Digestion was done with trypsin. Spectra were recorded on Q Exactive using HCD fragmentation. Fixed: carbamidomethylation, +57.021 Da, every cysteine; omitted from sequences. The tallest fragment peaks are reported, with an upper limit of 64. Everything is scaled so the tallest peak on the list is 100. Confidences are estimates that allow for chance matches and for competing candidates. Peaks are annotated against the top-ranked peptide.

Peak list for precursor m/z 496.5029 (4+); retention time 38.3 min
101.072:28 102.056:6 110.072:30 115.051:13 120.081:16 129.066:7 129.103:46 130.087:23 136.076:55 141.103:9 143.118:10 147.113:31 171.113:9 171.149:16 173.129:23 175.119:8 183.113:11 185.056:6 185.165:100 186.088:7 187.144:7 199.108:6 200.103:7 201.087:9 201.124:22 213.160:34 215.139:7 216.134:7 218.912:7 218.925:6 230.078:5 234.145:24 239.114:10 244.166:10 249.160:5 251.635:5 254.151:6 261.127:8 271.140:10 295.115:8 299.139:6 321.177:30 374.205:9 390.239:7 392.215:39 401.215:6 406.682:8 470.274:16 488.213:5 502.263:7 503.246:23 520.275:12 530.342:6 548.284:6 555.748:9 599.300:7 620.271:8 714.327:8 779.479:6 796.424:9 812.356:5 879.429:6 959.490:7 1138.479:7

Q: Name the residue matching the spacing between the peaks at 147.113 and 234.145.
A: Delta = 87.032; match: serine (S) (residue mass 87.032).

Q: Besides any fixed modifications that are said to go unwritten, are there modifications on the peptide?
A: Yes, this peptide has a diglycine remnant of ubiquitin on K4.

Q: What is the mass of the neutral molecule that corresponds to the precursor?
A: Using (m/z − 1.00728) × 4, the mass is 1981.982 Da.

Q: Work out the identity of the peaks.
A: 147.113 [y1] | 234.145 [y2] | 321.177 [y3] | 392.215 [y4] | 520.275 [y5] | 796.424 [y7] | 959.490 [y8] | 599.300 [y10(2+)] | 714.327 [y12(2+)] | 213.160 [b2] | 129.103 [y1-H2O] | 130.087 [y1-NH3] | 216.134 [y2-H2O] | 374.205 [y4-H2O] | 502.263 [y5-H2O] | 503.246 [y5-NH3] | 251.635 [y5-H2O(2+)] | 185.165 [a2] | 187.144 [int. IT-CO] | 200.103 [int. QA] | 215.139 [int. IT] | 239.114 [int. TH] | 101.072 [imm Q] | 110.072 [imm H] | 136.076 [imm Y]

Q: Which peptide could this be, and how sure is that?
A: VITK[GG]DDTHYYIQASSK, almost certain, 99%

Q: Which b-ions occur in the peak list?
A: b2.